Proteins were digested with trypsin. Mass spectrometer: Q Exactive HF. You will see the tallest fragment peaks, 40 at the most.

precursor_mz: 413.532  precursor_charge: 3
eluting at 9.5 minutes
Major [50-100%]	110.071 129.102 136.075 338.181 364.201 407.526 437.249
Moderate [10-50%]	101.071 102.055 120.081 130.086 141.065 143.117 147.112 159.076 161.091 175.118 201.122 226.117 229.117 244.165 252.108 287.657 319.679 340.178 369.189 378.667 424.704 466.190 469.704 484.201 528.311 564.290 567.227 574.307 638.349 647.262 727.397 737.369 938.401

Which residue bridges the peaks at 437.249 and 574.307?
The separation is 137.058, consistent with histidine (H) at residue mass 137.059.

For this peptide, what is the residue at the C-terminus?
Residue: arginine (R).

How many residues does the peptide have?
Residues: 9.

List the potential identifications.
EDKEYHVYR, probability 0.99

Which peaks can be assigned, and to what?
a1+: 102.055
imm. H: 110.071
imm. Y: 136.075
y1+: 175.118
y4++: 287.657
y2+: 338.181
y5++: 369.189
precursor-H2O+++: 407.526
y6-H2O++: 424.704
y3+: 437.249
b4-H2O+: 484.201
y4+: 574.307
b5-H2O+: 647.262
y5+: 737.369

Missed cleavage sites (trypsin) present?
1, located after K3.

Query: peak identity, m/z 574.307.
That's y4+ at m/z 574.307, in other words the last 4 residues (HVYR), charge 1+.